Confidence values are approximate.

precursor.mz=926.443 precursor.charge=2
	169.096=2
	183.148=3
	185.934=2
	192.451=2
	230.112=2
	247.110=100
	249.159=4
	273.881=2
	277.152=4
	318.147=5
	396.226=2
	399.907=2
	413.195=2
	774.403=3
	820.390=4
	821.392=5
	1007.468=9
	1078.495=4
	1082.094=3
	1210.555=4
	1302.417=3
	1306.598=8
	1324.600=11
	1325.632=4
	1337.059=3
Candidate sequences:
1. YLSSVSSQETQGGPLAPM, highly likely
Calculated mass: 1850.8720 Da
Intensity explained: 68%
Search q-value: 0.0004
Organism: Homo sapiens
Order taken from the database: Y1-L2, S3-Q11, P14-L15, P17-M18
Fragment matches:
	169.096=2 "internal AP"
	183.148=3 "unassigned"
	185.934=2 "unassigned"
	192.451=2 "unassigned"
	230.112=2 "internal TQ"
	247.110=100 "y2"
	249.159=4 "a2"
	273.881=2 "unassigned"
	277.152=4 "b2"
	318.147=5 "y3"
	396.226=2 "unassigned"
	399.907=2 "unassigned"
	413.195=2 "unassigned"
	774.403=3 "unassigned"
	820.390=4 "unassigned"
	821.392=5 "unassigned"
	1007.468=9 "unassigned"
	1078.495=4 "unassigned"
	1082.094=3 "unassigned"
	1210.555=4 "b11"
	1302.417=3 "unassigned"
	1306.598=8 "unassigned"
	1324.600=11 "b13"
	1325.632=4 "unassigned"
	1337.059=3 "unassigned"

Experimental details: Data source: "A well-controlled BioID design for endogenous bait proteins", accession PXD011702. Species of origin: Homo sapiens. Proteolysis: trypsin. Instrument for these spectra: Q Exactive. Charge deconvolution was applied to those fragments whose charge was readable.